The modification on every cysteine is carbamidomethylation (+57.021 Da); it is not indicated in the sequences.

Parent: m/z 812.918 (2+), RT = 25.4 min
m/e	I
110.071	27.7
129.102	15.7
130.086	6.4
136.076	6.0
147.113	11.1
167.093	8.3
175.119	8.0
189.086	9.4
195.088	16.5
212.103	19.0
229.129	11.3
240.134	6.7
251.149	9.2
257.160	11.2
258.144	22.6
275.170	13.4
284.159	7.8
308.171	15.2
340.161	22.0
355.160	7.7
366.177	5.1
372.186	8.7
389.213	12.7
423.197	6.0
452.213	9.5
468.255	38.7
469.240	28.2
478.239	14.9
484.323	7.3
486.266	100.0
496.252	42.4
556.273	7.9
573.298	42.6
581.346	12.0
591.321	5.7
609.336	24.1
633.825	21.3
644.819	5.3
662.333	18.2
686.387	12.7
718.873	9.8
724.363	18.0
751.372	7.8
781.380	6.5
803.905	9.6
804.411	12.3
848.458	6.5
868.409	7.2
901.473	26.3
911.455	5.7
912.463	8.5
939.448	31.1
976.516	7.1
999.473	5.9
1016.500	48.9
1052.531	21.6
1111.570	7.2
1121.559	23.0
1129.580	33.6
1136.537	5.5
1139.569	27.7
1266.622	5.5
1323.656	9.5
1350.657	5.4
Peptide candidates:
- STLGHLDSGALSPNQK 99%
Matched intensity: 89% | Bond coverage: 13 of 15 | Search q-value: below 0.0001 | Measured neutral mass: 1623.821 Da
Annotation:
mz,ion
147.113,y1
275.170,y2
389.213,y3
486.266,y4
573.298,y5
686.387,y6
901.473,y9
1016.500,y10
1129.580,y11
1266.622,y12
633.825,y12^2+
1323.656,y13
662.333,y13^2+
718.873,y14^2+
189.086,b2
496.252,b5
609.336,b6
724.363,b7
868.409,b9
939.448,b10
1052.531,b11
1139.569,b12
1350.657,b14
129.102,y1-H2O
130.086,y1-NH3
257.160,y2-H2O
258.144,y2-NH3
372.186,y3-NH3
468.255,y4-H2O
469.240,y4-NH3
556.273,y5-NH3
999.473,y10-NH3
1111.570,y11-H2O
284.159,b3-H2O
478.239,b5-H2O
591.321,b6-H2O
1121.559,b12-H2O
911.455,a10
803.905,parent-H2O^2+
804.411,parent-NH3^2+
167.093,internal GH-CO
195.088,internal GH
212.103,internal PN
251.149,internal HL
308.171,internal LGH
340.161,internal PNQ
366.177,internal HLD
423.197,internal GHLD
110.071,H immonium

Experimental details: The protease used was trypsin. Measured on Q Exactive (HCD).